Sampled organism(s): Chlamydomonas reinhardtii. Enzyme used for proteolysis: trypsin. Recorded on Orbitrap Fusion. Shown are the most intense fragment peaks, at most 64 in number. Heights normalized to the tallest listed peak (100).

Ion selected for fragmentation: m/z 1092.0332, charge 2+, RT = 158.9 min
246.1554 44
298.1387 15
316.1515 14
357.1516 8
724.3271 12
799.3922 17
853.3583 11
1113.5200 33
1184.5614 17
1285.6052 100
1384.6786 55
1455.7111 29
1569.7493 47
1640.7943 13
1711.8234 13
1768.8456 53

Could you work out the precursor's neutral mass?
Neutral mass: 2182.052 Da; formula: (m/z − 1.00728) × 2.

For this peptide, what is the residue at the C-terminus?
R, arginine.

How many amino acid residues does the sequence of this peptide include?
21 residues in total.

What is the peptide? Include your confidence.
DVTVGAANAVTAFIEAYEDAR, 99%

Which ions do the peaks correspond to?
1285.61 = y11; 1384.68 = y12; 1768.85 = y17; 1569.75 = y14; 246.16 = y2; 1113.52 = y9; 1455.71 = y13; 799.39 = b9; 1184.56 = y10; 298.14 = b3-H2O; 316.15 = b3; 1640.79 = y15; 1711.82 = y16; 724.33 = y6; 853.36 = y7

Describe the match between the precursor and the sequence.
Calc. m/z 1092.0344, error -1.1 ppm.

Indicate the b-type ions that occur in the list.
b3 and b9.

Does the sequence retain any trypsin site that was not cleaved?
No.